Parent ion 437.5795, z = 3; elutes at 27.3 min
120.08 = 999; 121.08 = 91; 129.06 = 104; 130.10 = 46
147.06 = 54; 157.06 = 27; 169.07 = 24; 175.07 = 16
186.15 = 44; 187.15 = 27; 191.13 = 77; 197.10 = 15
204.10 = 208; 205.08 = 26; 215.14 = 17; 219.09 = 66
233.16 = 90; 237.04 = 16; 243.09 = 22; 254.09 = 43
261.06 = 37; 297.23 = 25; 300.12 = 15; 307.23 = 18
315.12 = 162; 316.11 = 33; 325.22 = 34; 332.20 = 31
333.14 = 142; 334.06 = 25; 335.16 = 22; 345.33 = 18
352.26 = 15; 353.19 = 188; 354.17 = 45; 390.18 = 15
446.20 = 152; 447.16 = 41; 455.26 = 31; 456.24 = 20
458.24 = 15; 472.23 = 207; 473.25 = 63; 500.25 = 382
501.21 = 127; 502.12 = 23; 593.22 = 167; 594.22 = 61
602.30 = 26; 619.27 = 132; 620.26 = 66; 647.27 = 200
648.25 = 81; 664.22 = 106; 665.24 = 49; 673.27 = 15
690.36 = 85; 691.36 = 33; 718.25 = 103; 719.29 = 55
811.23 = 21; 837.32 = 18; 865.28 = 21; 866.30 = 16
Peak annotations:
- y1, 147.06
- y2, 204.10
- y3, 333.14
- y4, 446.20
- y5, 593.22
- y5 2+, 297.23
- y6, 664.22
- b2, 254.09
- b3, 353.19
- b4, 500.25
- b5, 647.27
- b6, 718.25
- y2-H2O, 186.15
- a3, 325.22
- a4, 472.23
- a6, 690.36
- a1 or y1-H2O, 129.06
- y3-H2O or b5-H2O 2+, 315.12
- immonium F, 120.08
- b3 isotope, 354.17
- y4 isotope, 447.16
- b4 isotope, 501.21
- y5 isotope, 594.22
- b5 isotope, 648.25
- y6 isotope, 665.24
- b6 isotope, 719.29
Top hit: RPVFFAFLEGK
Conf.: near certain, 99%
Lower-ranked matches: none
Elemental formula: C65H95N15O14
Theoretical neutral mass: 1309.7183 Da
Mass error: -1.2 ppm
Bonds covered: 9 of 10
Protein match: Relative of woc, isoform C (row, A0A0B4KER0)
Neutral mass: 1309.717 Da
Order not shown by the fragments: R1-P2

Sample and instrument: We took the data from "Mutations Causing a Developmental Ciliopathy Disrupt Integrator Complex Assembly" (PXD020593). Species listed for the study: Drosophila melanogaster and Homo sapiens. Conditions of this sample: strain: S2. Enzyme used for proteolysis: trypsin. MS instrument: Orbitrap Fusion. Low-resolution MS/MS; allow 0.5 m/z on fragment masses.